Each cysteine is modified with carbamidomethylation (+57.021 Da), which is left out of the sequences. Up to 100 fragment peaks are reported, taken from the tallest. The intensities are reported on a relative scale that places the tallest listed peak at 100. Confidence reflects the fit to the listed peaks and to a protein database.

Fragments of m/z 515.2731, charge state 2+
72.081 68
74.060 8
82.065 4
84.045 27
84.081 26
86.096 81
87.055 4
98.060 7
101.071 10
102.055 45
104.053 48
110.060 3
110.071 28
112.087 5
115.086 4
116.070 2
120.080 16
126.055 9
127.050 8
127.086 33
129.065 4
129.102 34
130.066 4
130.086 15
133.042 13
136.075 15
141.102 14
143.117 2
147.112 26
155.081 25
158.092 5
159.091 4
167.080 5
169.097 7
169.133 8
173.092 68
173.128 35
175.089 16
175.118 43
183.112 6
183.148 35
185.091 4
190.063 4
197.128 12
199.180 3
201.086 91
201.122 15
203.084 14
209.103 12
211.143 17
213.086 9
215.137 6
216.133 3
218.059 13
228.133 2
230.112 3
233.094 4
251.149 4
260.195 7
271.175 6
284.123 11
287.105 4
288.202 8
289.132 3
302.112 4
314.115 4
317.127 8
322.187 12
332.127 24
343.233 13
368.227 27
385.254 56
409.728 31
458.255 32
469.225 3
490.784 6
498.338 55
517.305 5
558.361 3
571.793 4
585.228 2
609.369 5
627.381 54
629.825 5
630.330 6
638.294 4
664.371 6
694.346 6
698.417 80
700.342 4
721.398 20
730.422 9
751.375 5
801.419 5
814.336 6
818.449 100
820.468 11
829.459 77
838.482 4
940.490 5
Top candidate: AEMAEIPLR (0.99)
Modified residues: none
Theoretical neutral mass: 1028.5325 Da
Intensity explained: 50%
Bonds covered: 7 of 8
Source protein: Vacuolar protein sorting-associated protein 35 (MEDL_10912, A0A8S3QNE7)
Neutral mass: 1028.532 Da
Residues the ladder does not order: A1-E2
Explained peaks: imm(E-H2O) (84.045); imm(L/I) (86.096); imm(E) (102.055); imm(M) (104.053); imm(R-NH3) (112.087); y1-NH3 (158.092); a2 (173.092); int MA-CO (175.089); y1 (175.118); int IP-CO (183.148); b2 (201.086); int MA (203.084); int IP (211.143); y2-NH3 (271.175); y2 (288.202); b3-H2O (314.115); b3 (332.127); y3-NH3 (368.227); y3 (385.254); y4 (498.338); y5-H2O (609.369); y5 (627.381); y6 (698.417); y7 (829.459); y8-H2O (940.490)

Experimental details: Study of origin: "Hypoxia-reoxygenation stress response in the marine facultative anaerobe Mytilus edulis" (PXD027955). This one is from Mytilus edulis. The sample: material: digestive gland mitochondria; extract: phosphoprotein enrichment; treatment: normoxic control. Peptides were produced with trypsin as the protease. Spectra from Q Exactive.